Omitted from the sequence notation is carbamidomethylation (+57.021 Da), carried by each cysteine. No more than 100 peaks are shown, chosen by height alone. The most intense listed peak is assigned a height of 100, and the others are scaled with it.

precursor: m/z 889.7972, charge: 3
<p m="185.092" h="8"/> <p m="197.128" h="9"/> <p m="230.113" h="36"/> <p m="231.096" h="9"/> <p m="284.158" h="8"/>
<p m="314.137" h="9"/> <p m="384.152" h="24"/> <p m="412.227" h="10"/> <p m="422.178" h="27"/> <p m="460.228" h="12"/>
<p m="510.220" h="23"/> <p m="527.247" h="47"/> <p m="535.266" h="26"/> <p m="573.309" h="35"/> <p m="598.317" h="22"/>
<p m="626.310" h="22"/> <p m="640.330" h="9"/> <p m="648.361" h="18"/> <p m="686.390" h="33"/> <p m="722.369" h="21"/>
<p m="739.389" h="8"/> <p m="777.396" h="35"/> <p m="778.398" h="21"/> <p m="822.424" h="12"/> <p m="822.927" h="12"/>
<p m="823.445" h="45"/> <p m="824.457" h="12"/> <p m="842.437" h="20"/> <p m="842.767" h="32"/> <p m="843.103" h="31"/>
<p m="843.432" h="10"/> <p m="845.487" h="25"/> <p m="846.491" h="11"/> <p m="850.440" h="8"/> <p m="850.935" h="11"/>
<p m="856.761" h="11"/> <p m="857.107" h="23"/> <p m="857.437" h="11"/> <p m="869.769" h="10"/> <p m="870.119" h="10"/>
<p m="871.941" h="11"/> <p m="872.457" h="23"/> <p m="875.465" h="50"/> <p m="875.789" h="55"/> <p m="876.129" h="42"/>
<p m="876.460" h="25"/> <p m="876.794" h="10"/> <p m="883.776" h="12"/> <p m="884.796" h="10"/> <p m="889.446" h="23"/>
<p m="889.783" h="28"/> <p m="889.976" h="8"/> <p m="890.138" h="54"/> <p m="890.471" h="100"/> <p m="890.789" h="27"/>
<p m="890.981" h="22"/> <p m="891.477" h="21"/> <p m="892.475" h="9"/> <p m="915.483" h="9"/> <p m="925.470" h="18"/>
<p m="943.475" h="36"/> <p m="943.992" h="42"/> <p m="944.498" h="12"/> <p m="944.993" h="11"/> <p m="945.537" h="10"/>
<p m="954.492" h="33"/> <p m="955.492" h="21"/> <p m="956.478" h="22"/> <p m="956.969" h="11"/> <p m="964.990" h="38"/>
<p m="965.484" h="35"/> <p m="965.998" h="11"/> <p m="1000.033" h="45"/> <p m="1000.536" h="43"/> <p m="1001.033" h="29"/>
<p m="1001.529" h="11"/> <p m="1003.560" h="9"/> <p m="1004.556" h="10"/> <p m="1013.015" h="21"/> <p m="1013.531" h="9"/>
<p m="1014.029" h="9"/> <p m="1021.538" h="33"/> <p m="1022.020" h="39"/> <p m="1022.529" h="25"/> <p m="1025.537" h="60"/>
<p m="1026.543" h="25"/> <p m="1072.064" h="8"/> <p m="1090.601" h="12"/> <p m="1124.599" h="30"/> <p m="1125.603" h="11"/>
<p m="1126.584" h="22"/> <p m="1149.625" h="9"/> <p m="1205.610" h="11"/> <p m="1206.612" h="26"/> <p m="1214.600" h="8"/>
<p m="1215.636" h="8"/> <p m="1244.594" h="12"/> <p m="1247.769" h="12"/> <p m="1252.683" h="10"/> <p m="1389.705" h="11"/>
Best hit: VPSENVLGEVGSGFK[Carbamyl]VAMHILNNGR - 0.75; alternatively [Carbamyl]-VPSENVLGEVGSGFKVAMHILNNGR - 0.20
The peaks do not settle the modification site.
Observed mass: 2666.370 Da
Peaks accounted for (top candidate): b2 197.128, b3 284.158, int(PSE) 314.137, y7++ 412.227, y4 460.228, b5-NH3 510.220, b5 527.247, y5 573.309, a6 598.317, b6 626.310, int(PSENVL) 640.330, y11++ 648.361, y6 686.390, b7-NH3 722.369, b7 739.389, y15++ 822.424, y15++ isotope 822.927, y7 823.445, y16++ 871.941, parent-H2O+++ 883.776, b9 925.470, y8 954.492, y8 isotope 955.492, y18-NH3++ 956.478, y18++ 964.990, y18++ isotope 965.484, y19-NH3++ 1013.015, y19++ 1021.538, y9 1025.537, y9 isotope 1026.543, y10 1124.599, y10 isotope 1125.603

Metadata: Taxon: Homo sapiens. Experimental condition: strain: LoVo. Digestion protease: trypsin. The experiment used HCD for fragmentation.